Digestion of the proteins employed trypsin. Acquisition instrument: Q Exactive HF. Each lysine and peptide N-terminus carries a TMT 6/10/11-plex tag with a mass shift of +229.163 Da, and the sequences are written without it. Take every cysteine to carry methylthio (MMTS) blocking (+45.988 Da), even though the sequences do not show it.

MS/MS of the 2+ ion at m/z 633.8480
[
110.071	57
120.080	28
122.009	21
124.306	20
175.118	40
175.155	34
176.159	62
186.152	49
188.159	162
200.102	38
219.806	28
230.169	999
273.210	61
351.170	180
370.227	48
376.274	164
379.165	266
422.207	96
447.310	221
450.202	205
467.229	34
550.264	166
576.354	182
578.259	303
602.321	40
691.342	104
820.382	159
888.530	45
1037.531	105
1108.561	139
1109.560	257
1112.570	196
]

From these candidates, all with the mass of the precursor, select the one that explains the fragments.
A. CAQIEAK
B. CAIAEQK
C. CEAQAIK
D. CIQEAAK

A

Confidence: confident
Peaks accounted for: 200.102 [int. AQ], 230.169 [whole tag], 351.170 [a1], 376.274 [y1], 379.165 [b1], 422.207 [a2], 447.310 [y2], 450.202 [b2], 550.264 [a3], 576.354 [y3], 578.259 [b3], 691.342 [b4], 820.382 [b5], 888.530 [y6]